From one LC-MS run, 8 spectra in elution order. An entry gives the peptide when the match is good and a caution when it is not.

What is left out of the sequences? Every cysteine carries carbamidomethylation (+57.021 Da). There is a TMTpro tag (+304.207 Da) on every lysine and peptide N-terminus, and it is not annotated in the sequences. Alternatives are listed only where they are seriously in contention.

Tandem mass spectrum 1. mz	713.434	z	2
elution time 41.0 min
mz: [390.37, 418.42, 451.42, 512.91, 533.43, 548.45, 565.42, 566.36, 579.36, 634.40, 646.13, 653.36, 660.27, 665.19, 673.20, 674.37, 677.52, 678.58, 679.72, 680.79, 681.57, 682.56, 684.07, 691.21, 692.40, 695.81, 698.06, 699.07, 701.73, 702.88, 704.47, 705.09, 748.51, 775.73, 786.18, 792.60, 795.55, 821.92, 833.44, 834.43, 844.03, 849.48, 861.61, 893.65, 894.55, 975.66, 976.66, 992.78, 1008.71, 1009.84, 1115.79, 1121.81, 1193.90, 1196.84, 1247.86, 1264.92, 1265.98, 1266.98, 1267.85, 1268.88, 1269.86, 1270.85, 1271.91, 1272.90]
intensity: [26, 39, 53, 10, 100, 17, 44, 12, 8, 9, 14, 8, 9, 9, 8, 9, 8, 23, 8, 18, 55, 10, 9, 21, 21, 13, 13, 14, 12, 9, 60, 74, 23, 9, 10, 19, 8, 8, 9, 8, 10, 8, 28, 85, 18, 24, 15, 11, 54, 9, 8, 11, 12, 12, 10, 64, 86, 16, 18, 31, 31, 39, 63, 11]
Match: IDTNLNK
Certainty: high, 98%
Formula: C50[13C]14H110N12[15N]4O19; Cleavages seen: 6 of 6; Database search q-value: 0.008; From protein: Succinate dehydrogenase [ubiquinone] iron-sulfur subunit, mitochondrial (SDHB, P21912); Measured neutral mass: 1424.853 Da; Order not fixed by the main ion series: none
Ion assignments: 390.37 a_1; 418.42 b_1; 451.42 y_1; 533.43 b_2; 548.45 y_2-17; 565.42 y_2; 566.36 y_2+i; 634.40 b_3; 678.58 y_3; 679.72 y_3+i; 704.47 parent-18(2+); 748.51 b_4; 792.60 y_4; 861.61 b_5; 893.65 y_5; 894.55 y_5+i; 975.66 b_6; 976.66 b_6+i; 1008.71 y_6; 1009.84 y_6+i

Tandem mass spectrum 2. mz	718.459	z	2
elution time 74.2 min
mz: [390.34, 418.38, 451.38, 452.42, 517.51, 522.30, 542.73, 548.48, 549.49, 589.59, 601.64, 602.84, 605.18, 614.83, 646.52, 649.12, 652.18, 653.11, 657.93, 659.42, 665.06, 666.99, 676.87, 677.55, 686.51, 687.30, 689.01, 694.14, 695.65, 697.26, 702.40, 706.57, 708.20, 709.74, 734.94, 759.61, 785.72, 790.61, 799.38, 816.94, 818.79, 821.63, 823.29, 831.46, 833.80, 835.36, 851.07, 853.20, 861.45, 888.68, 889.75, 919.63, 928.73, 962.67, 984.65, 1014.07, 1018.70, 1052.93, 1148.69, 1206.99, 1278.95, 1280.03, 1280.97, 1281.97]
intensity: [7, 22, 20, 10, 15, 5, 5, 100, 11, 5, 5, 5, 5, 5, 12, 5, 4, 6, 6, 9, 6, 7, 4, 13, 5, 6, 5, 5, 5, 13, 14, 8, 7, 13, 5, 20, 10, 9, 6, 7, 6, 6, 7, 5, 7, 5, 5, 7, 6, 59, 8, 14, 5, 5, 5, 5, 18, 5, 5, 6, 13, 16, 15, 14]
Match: LVELEPK
Certainty: high, 99%
Formula: C54[13C]14H116N10[15N]4O18; Cleavages seen: 6 of 6; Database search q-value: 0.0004; From protein: Non-structural maintenance of chromosomes element 3 homolog (NSMCE3, Q96MG7); Measured neutral mass: 1434.903 Da; Order not fixed by the main ion series: none
Ion assignments: 390.34 a_1; 418.38 b_1; 451.38 y_1; 517.51 b_2; 548.48 y_2; 549.49 y_2+i; 646.52 b_3; 659.42 y_3-18; 677.55 y_3; 709.74 parent-18(2+); 759.61 b_4; 790.61 y_4; 888.68 b_5; 889.75 b_5+i; 919.63 y_5; 1018.70 y_6

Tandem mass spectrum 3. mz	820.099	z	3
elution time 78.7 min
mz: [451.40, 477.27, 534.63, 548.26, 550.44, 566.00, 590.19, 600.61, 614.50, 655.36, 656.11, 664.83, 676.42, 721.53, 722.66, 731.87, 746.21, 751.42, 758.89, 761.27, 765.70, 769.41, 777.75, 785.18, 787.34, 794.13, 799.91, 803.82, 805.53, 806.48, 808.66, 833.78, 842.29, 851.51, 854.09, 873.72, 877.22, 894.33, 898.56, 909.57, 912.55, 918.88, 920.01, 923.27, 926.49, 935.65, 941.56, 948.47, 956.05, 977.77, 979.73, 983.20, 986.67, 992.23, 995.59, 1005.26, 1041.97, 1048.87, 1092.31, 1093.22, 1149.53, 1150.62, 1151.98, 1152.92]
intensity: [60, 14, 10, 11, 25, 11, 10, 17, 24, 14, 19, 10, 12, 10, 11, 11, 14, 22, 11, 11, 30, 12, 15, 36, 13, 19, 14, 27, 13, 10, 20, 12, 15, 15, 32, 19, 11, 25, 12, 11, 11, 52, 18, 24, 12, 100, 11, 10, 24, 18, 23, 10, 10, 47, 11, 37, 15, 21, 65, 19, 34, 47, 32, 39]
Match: QGWTTVGDLEGCVHYK
Certainty: high, 99%
Formula: C97[13C]14H170N24[15N]4O32S; Cleavages seen: 5 of 15; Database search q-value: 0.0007; From protein: Mitogen-activated protein kinase kinase kinase kinase 4 (MAP4K4, O95819); Measured neutral mass: 2457.275 Da; Order not fixed by the main ion series: Q1-W3, T4-D8, L9-V13
Ion assignments: 451.40 y_1; 614.50 y_2; 655.36 y_8(2+); 676.42 b_3; 751.42 y_3; 923.27 b_14(2+); 1149.53 b_8

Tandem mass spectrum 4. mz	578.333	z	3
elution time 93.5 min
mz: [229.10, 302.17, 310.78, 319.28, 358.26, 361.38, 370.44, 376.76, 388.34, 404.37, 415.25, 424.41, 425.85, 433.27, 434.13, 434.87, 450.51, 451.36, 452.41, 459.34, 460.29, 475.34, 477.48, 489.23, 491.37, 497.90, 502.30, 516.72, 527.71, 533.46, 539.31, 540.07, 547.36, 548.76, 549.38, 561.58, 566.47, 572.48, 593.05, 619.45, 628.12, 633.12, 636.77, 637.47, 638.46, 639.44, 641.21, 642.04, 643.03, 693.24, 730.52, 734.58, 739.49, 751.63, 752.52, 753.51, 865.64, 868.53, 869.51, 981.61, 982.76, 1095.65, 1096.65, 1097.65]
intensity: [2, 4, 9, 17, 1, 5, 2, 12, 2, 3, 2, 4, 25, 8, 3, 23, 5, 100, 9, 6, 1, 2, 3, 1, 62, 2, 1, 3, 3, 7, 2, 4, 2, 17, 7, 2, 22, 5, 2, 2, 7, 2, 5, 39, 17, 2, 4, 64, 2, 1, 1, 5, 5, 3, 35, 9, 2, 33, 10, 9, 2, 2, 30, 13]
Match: VAYTEIDWK
Certainty: high, 99%
Formula: C69[13C]14H127N13[15N]4O22; Cleavages seen: 8 of 8; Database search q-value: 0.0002; From protein: Dol-P-Man:Man(5)GlcNAc(2)-PP-Dol alpha-1,3-mannosyltransferase (ALG3, Q92685); Measured neutral mass: 1731.977 Da; Order not fixed by the main ion series: none
Ion assignments: 319.28 y_2(2+); 361.38 b_4-18(2+); 376.76 y_3(2+); 404.37 b_1; 424.41 y_4-18(2+); 425.85 b_5-18(2+); 433.27 y_4(2+); 434.87 b_5(2+); 451.36 y_1; 452.41 y_1+i; 475.34 b_2; 491.37 b_6(2+); 497.90 y_5(2+); 548.76 b_7(2+) or y_6(2+); 637.47 y_2; 642.04 b_8(2+); 739.49 b_4; 752.52 y_3; 753.51 y_3+i; 865.64 y_4; 868.53 b_5; 869.51 b_5+i; 981.61 b_6; 982.76 b_6+i; 1095.65 y_6; 1096.65 b_7; 1097.65 b_7+i

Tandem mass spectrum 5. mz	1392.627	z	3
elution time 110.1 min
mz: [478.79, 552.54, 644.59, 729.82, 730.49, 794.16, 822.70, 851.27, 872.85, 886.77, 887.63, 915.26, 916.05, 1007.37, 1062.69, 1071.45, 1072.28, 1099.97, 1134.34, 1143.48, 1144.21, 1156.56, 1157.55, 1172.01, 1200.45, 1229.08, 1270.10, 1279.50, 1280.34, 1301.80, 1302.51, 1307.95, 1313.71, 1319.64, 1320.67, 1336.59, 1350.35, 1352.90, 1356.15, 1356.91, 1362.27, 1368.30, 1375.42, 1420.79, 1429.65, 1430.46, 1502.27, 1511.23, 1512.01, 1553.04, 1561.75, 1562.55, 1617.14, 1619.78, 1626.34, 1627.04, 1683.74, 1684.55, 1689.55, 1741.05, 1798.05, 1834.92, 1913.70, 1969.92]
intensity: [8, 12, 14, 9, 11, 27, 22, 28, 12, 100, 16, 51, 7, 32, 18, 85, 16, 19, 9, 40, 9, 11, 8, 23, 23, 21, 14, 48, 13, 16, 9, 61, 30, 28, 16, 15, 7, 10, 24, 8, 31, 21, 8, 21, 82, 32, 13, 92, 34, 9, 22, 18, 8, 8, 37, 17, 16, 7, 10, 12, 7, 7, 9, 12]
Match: GFGSFRFPSGNQGGAGPSQGSGGGTGGSVYTEDNDDDLYG
Certainty: high, 99%
Formula: C171[13C]7H256N48[15N]2O67; Cleavages seen: 20 of 39; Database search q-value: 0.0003; From protein: Transitional endoplasmic reticulum ATPase (VCP, P55072); Measured neutral mass: 4174.859 Da; Order not fixed by the main ion series: G1-R6, P8-S9, G10-N11, Q12-G13, P17-S18, S28-V29, T31-D35, D36-G40
Ion assignments: 478.79 b_6(2+); 552.54 b_7(2+); 644.59 b_9(2+); 729.82 b_11(2+); 794.16 b_12(2+) or y_7-17; 822.70 b_13(2+); 851.27 b_14(2+); 886.77 b_15(2+); 915.26 b_16(2+); 1007.37 b_18(2+); 1071.45 b_19(2+); 1099.97 b_20(2+); 1134.34 b_21-18(2+); 1143.48 b_21(2+); 1156.56 y_10; 1157.55 y_10+i; 1172.01 b_22(2+); 1200.45 b_23(2+) or b_8; 1229.08 b_24(2+); 1270.10 b_25-18(2+); 1279.50 b_25(2+); 1302.51 y_11-17; 1307.95 b_26(2+); 1319.64 y_11; 1320.67 y_11+i; 1336.59 b_27(2+); 1429.65 b_29(2+); 1619.78 y_15; 1683.74 b_14-17 or b_33(2+); 1798.05 b_35(2+)

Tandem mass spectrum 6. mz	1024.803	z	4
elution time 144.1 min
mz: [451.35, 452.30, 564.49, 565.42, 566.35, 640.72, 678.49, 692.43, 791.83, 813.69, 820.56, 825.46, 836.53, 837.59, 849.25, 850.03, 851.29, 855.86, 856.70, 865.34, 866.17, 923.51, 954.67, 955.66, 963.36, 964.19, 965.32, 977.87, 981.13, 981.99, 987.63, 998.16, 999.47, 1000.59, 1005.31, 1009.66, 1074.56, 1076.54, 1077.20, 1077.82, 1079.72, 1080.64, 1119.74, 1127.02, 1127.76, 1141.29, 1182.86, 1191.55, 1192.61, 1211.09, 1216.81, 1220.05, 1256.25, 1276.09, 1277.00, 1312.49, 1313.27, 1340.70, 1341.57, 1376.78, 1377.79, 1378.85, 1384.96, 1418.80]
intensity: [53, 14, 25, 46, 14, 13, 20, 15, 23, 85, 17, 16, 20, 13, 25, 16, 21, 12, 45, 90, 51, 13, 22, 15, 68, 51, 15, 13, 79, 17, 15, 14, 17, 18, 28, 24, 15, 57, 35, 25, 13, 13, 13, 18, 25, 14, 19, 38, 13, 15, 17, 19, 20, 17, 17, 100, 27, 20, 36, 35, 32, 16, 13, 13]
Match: GKEDLQTNSFPVLLTQGLESNDFEM[+15.9949]LNK
Certainty: high, 99%
Formula: C162[13C]21H294N38[15N]6O58S; Cleavages seen: 14 of 27; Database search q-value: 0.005; From protein: WD repeat-containing protein 43 (WDR43, Q15061); Measured neutral mass: 4095.183 Da; Order not fixed by the main ion series: G1-E3, D4-Q6, T7-S9, P11-V12, T15-L18, S20-N21, D22-F23
Ion assignments: 451.35 y_1; 452.30 y_1+i; 565.42 y_2; 566.35 y_2+i; 640.72 b_6(2+); 678.49 y_3; 791.83 b_9(2+); 825.46 y_4; 865.34 b_10(2+); 923.51 b_3; 954.67 y_5; 955.66 y_5+i; 963.36 b_12(2+); 1076.54 b_14(2+); 1216.81 y_7; 1276.09 b_18(2+); 1340.70 b_19(2+)

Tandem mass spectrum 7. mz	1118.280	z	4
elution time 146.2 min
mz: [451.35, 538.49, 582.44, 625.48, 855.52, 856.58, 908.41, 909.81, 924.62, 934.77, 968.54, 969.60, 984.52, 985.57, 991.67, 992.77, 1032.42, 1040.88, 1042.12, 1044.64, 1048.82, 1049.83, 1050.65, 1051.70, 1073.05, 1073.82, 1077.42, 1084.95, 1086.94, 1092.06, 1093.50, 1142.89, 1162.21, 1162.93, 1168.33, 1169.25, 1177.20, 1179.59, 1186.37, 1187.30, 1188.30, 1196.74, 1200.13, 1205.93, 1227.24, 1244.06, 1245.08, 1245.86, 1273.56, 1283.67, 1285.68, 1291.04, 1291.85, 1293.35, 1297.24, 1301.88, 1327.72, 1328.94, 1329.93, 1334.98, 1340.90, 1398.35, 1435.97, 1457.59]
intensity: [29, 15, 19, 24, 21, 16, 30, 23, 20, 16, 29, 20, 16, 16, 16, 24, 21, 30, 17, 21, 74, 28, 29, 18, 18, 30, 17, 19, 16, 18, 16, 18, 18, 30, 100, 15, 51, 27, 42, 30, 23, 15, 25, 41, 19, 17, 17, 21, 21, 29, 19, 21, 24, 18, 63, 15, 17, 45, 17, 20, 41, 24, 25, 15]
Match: TGFWDCCSTSYAQNLDFESSEGNTIANSVGEISSK
Certainty: low, 60%
Other contenders: another sequence or form [low, 40%]
Measured neutral mass: 4469.091 Da
Ion assignments: 451.35 y_1; 538.49 y_2; 582.44 a_3; 625.48 y_3; 924.62 y_6; 992.77 y_17(2+); 1244.06 b_18(2+); 1301.88 y_22(2+)

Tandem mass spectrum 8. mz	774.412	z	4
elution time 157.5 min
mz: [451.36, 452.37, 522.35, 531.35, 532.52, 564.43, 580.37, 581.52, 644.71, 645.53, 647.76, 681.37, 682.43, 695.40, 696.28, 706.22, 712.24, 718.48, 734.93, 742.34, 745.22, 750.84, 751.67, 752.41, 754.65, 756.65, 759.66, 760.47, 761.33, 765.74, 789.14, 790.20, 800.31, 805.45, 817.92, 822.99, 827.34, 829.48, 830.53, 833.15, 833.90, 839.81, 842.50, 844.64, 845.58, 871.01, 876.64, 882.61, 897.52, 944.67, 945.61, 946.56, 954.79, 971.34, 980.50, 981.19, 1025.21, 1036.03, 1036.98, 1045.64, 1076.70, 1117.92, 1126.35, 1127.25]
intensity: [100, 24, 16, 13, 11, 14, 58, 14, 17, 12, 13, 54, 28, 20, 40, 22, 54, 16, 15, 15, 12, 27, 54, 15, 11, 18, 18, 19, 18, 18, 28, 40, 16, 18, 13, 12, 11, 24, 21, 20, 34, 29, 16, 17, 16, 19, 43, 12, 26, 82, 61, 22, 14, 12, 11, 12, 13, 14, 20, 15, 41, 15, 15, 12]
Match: LLINADPFNSEPETLEYYTEK
Certainty: fairly high, 90%
Formula: C129[13C]14H218N26[15N]4O45; Cleavages seen: 9 of 20; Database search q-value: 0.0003; From protein: Diacylglycerol kinase delta (DGKD, Q16760); Measured neutral mass: 3093.619 Da; Order not fixed by the main ion series: L1-L2, I3-A5, P7-S10, P12-Y17
Ion assignments: 451.36 y_1; 452.37 y_1+i; 531.35 b_2; 580.37 y_2; 581.52 y_2+i; 681.37 y_3; 682.43 y_3+i; 695.40 b_10(2+); 789.14 y_10(2+); 829.48 b_5; 944.67 b_6; 945.61 b_6+i; 1126.35 b_17(2+)

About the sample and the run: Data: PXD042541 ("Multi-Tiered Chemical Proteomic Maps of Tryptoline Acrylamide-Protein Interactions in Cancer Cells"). The sample originates from Homo sapiens. Proteins were cut into peptides with trypsin. Fragmentation by CID. Fragment tolerance: 0.5 m/z.